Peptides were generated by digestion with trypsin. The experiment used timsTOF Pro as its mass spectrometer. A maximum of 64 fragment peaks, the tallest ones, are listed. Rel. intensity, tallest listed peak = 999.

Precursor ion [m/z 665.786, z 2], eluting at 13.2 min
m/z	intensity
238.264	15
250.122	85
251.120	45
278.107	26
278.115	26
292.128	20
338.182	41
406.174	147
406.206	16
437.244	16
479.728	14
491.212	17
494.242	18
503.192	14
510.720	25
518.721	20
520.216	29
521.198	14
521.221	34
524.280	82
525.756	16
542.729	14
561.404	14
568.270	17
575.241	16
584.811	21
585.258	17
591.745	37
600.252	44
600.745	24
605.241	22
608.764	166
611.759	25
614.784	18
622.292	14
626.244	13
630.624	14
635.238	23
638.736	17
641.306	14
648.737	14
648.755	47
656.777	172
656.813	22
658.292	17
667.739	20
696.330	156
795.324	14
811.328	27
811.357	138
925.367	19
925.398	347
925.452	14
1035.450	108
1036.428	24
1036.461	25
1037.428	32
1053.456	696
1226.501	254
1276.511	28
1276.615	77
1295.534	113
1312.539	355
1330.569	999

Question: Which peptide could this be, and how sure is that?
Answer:
* NYQNDGDSVYR (prob. 99%)

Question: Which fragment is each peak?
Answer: 250.122 is a2+, 278.115 is b2+, 292.128 is int YQ, 338.182 is y2+, 406.174 is b3+, 437.244 is y3+, 503.192 is b4-NH3+, 518.721 is y9-NH3++, 520.216 is b4+, 521.198 is int YQND, 524.280 is y4+, 600.252 is y10-NH3++, 608.764 is y10++, 622.292 is y5-NH3+, 635.238 is b5+, 656.777 is precursor-H2O++, 696.330 is y6+, 811.357 is y7+, 925.398 is y8+, 1035.450 is y9-H2O+, 1036.428 is y9-NH3+, 1036.461 is y9-H2O+ isotope, 1037.428 is y9-NH3+ isotope, 1053.456 is y9+, 1330.569 is precursor+

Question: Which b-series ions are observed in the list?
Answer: b2, b3, b4 and b5.

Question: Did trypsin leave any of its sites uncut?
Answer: Zero.

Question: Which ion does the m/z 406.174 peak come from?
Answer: What appears at m/z 406.174 is b3+, namely the first 3 residues (NYQ), charge 1+.